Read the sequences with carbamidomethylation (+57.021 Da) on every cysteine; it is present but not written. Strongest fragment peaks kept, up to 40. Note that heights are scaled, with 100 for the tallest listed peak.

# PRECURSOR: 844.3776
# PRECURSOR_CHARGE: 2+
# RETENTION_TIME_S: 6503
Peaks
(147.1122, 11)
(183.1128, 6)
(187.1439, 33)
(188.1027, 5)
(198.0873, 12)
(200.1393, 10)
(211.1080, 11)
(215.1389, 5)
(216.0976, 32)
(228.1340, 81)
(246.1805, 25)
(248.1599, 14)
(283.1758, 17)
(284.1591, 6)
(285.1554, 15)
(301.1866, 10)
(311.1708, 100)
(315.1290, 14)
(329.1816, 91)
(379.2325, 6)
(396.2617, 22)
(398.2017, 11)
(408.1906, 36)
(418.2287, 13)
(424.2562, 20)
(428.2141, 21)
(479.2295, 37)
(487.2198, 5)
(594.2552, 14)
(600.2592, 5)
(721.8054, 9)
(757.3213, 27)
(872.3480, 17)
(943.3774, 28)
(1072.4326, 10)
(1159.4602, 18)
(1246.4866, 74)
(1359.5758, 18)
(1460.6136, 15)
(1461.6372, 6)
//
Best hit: INTISSEADYDACTK (prob. 99%)
Modified residues: only the fixed ones
Molecular formula: C69H110N18O29S
Error: -0.0 ppm
Cleavages seen: 13 of 14
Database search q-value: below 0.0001
Protein: N-acyl-aliphatic-L-amino acid amidohydrolase (TRIADDRAFT_50344, B3RWV3)
Residues: 17-31
Peak identities: 147.1122 y1 +K, 248.1599 y2 +T, 408.1906 y3 +C, 479.2295 y4 +A, 594.2552 y5 +D, 757.3213 y6 +Y, 872.3480 y7 +D, 943.3774 y8 +A, 1072.4326 y9 +E, 1159.4602 y10 +S, 1246.4866 y11 +S, 1359.5758 y12 +I, 1460.6136 y13 +T, 228.1340 b2 +IN, 329.1816 b3 +T, 721.8054 y13-H2O^2, 211.1080 b2-NH3, 311.1708 b3-H2O, 424.2562 b4-H2O, 200.1393 a2, 301.1866 a3, 187.1439 internal TI-CO, 188.1027 internal NT-CO, 198.0873 internal NT-H2O, 215.1389 internal TI, 216.0976 internal NT

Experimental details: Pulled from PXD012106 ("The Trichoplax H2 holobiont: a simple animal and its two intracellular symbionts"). The biological source of the sample is Trichoplax sp. H2. FASP digestion of pooled Trichoplax (10 or 30 animals), 0.8-3 ug peptide, nanoLC 75 cm C18 column with 460 min gradient, Q Exactive Plus. Sample details: material: whole animals. Proteins were proteolysed with trypsin. The method of fragmentation was HCD.